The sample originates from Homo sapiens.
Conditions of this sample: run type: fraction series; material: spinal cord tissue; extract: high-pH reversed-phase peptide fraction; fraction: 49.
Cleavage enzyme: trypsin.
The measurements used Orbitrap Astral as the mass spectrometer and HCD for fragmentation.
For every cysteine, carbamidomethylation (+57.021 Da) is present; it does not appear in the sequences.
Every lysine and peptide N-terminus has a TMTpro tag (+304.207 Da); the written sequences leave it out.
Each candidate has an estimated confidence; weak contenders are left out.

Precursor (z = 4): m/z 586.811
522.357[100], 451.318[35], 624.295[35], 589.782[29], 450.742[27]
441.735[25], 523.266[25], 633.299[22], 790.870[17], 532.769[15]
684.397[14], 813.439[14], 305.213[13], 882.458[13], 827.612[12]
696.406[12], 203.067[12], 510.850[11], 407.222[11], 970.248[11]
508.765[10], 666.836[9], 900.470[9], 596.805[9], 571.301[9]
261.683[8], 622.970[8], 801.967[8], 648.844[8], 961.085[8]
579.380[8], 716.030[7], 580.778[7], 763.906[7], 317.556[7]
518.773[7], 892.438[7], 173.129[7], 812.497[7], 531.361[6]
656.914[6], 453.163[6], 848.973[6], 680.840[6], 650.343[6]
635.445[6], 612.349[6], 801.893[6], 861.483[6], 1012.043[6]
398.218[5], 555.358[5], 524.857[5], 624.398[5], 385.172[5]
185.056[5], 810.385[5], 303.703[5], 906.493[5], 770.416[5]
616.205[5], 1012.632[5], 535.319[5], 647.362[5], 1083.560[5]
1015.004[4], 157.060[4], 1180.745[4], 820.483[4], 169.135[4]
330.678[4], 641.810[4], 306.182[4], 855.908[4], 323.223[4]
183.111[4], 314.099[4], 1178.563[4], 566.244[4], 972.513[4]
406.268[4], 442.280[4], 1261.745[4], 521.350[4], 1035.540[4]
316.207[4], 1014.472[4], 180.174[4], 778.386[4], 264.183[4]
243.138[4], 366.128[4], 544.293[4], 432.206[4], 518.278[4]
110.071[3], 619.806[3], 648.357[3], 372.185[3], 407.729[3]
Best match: HLEESYDSLSDELAK, near certain
Mods: only the fixed ones; Monoisotopic mass: 2343.2091 Da; From protein: Kinesin heavy chain isoform 5A (KIF5A, Q12840); Position in protein: 656-670; Taxon: Homo sapiens
Annotated peaks:
| m/z | ion |
|---|---|
| 110.071 | imm. H |
| 185.056 | int. DS-H2O |
| 203.067 | int. DS |
| 261.683 | y2²⁺ |
| 305.213 | cleaved tag |
| 366.128 | int. SYD |
| 398.218 | b4-H2O²⁺ |
| 407.222 | b4²⁺ |
| 441.735 | b5-H2O²⁺ |
| 442.280 | b1 |
| 450.742 | b5²⁺ |
| 451.318 | y1 |
| 453.163 | int. SYDS |
| 522.357 | y2 |
| 523.266 | b6-H2O²⁺ |
| 555.358 | b2 |
| 580.778 | b7-H2O²⁺ |
| 589.782 | b7²⁺ |
| 624.295 | b8-H2O²⁺ |
| 633.299 | b8²⁺ |
| 635.445 | y3 |
| 680.840 | b9-H2O²⁺ |
| 684.397 | b3 |
| 790.870 | b11²⁺ |
| 813.439 | b4 |
| 861.483 | y5-H2O |
| 882.458 | b5-H2O |
| 900.470 | b5 |
| 1178.563 | b7 |